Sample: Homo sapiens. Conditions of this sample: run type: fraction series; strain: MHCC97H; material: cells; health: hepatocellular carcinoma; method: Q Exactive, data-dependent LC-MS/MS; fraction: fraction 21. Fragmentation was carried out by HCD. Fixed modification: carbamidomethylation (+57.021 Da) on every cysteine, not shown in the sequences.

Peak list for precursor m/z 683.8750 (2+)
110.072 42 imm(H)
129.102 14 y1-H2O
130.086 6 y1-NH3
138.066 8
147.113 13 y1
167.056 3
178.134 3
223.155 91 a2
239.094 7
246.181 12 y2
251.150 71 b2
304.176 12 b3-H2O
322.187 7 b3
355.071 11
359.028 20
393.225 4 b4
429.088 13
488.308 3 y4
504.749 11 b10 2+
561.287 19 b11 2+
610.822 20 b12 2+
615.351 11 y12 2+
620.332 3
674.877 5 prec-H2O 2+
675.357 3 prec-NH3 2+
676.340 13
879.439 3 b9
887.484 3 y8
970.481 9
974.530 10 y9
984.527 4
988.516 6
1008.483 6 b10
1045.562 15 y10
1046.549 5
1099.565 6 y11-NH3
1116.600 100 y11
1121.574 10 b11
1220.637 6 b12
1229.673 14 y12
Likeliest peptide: HIAASAGRDEIVK
Estimated confidence: 99%
Cleavages seen: 9 of 12
Species: Homo sapiens